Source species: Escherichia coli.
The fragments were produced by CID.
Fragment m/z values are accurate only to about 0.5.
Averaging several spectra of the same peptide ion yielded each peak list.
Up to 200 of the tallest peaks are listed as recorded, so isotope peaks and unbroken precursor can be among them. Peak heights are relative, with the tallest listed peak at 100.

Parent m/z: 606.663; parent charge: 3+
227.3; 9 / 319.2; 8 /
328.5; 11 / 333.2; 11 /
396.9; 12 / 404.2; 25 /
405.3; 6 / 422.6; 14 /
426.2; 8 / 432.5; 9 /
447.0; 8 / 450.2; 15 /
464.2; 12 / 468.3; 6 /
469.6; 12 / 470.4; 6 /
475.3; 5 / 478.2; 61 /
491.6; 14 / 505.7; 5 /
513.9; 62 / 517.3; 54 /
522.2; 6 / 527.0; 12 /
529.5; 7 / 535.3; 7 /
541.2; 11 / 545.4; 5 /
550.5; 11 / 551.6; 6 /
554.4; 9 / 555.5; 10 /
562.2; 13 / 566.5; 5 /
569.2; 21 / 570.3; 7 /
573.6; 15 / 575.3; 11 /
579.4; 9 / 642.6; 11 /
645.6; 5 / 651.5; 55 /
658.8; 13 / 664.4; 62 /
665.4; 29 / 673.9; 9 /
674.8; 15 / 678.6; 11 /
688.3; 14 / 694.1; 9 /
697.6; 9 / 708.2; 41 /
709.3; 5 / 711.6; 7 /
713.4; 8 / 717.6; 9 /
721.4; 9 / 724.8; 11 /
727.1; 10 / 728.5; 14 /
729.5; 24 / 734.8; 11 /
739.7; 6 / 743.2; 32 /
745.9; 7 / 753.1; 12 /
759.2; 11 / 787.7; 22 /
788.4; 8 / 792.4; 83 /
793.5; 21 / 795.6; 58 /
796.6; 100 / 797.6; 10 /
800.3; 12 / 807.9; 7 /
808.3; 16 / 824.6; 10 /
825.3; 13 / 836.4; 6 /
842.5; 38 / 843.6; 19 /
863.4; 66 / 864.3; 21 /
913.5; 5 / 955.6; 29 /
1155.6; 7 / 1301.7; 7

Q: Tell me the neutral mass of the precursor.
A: First m/z − 1.00728, then × 3: 1816.967 Da.

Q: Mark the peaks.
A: y3 +EGK (333.2), y4 +A (404.2), y5 +I (517.3), y6 +F (664.4), y7 +Q (792.4), y7++ (396.9), y8 +A (863.4), y8++ (432.5), y13++ (717.6), y14++ +A (753.1), y15++ +S (796.6), b2 +II (227.3), b7 (728.5), b8 +N (842.5), b9 +L (955.6), b9++ (478.2), b10++ +A (513.9), b12 +QF (1301.7), b12++ (651.5), b13++ +I (708.2), b14++ +A (743.2), b15++ +E (807.9), b16++ +G (836.4), b5-H2O (468.3), y4 iso1 (405.3), y6 iso1 (665.4), y7 iso1 (793.5), b8 iso1 (843.6), y8 iso1 (864.3)

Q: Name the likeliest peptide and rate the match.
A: IISATNQNLAQFIAEGK - 99%

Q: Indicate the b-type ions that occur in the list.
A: b2, b7, b8, b9, b10, b12, b13, b14, b15 and b16.

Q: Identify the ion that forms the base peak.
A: The m/z 796.6 peak is y15++, meaning the last 15 residues (SATNQNLAQFIAEGK), charge 2+.

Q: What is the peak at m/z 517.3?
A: The peak at m/z 517.3 is assigned to y5, which represents the last 5 residues (IAEGK), charge 1+.